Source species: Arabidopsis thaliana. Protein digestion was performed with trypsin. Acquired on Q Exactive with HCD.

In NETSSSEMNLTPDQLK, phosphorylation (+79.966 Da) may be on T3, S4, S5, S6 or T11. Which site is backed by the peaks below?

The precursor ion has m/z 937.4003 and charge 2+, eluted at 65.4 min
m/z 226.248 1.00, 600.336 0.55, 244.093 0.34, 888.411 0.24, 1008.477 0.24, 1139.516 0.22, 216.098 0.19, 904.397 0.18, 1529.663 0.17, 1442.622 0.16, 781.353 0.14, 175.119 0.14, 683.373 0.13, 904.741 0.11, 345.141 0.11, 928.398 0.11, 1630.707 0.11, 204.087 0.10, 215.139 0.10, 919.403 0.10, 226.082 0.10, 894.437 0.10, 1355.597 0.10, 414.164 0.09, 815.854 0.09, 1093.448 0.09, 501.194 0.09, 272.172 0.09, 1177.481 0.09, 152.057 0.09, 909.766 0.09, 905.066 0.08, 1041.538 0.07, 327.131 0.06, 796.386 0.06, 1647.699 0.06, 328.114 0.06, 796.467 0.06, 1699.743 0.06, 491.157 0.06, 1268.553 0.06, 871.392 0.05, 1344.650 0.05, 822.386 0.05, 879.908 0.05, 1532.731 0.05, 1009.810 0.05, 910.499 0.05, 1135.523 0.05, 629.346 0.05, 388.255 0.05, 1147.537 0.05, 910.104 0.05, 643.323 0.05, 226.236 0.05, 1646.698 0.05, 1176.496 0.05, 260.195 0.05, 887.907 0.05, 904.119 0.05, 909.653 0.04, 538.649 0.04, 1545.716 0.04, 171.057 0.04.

The assignment to T11 agrees with y6 at 781.353, y8 at 1008.477 and y9 at 1139.516, while the assignment to S6 does not. Ion evidence (y6 at 781.353, y8 at 1008.477 and y9 at 1139.516) fits T11, not S5. The ions y8 at 1008.477, y9 at 1139.516 and y12 at 1442.622 fit T11 and not S4. The residue carrying it is T11: NETSSSEMNLT[Phospho]PDQLK.

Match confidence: 0.99
Identified fragments: 216.098 (a2); 226.082 (b2-H2O); 244.093 (b2); 260.195 (y2); 327.131 (b3-H2O); 328.114 (b3-NH3); 345.141 (b3); 388.255 (y3); 414.164 (b4-H2O); 501.194 (b5-H2O); 600.336 (y5); 683.373 (y6-H3PO4); 781.353 (y6); 815.854 (y14++); 888.411 (precursor-H3PO4++); 894.437 (y7); 910.499 (y8-H3PO4); 928.398 (precursor-H2O++); 1008.477 (y8); 1041.538 (y9-H3PO4); 1093.448 (b10); 1139.516 (y9); 1176.496 (b11-H3PO4); 1268.553 (y10); 1344.650 (y12-H3PO4); 1355.597 (y11); 1442.622 (y12); 1529.663 (y13); 1532.731 (y14-H3PO4); 1630.707 (y14)